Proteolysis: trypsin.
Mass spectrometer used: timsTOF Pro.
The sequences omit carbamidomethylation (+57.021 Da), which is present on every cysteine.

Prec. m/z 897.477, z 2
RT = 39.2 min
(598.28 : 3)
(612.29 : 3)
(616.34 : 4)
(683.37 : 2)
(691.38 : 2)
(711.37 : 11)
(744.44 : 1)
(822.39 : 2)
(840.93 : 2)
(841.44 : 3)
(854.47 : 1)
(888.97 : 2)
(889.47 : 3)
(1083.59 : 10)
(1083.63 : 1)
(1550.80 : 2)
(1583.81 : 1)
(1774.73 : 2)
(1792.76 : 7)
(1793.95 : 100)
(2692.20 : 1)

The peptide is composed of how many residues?
16 amino acid residues.

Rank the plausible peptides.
{"LPSDAQVPNQKPQFPK": 0.95}

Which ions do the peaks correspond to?
1793.95 = p, 711.37 = b7, 1083.59 = y9, 616.34 = y5, 841.44 = y15^2 M+1, 598.28 = int PSDAQV, 889.47 = p-17^2 M+1, 612.29 = b6, 683.37 = a7, 840.93 = y15^2, 1550.80 = b14, 888.97 = p-17^2, 691.38 = y12^2, 1583.81 = y14, 744.44 = y6